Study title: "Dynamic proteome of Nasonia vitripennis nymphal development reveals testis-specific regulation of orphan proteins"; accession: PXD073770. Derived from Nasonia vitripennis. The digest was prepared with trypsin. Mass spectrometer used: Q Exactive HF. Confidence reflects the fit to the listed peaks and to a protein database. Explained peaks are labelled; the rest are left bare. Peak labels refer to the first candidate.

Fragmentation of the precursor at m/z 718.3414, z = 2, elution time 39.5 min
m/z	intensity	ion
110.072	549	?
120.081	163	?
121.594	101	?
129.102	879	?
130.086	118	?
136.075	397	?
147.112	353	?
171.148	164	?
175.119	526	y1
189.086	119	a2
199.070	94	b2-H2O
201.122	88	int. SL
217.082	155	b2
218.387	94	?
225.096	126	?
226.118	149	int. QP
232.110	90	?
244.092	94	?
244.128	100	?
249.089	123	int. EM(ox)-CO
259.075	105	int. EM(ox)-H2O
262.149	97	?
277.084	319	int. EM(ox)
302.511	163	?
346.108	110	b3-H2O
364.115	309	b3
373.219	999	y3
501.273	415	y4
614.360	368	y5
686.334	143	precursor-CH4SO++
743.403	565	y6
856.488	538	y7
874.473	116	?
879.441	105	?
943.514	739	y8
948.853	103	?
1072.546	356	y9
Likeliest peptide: SEM(ox)ESLELQPTR
Certainty: near certain, 99%
Could also be: none close
Theoretical neutral mass: 1434.6661 Da; Cleavages seen: 9 of 11; Precursor neutral mass: 1434.668 Da; Residues the ladder does not order: S1-E2, P10-T11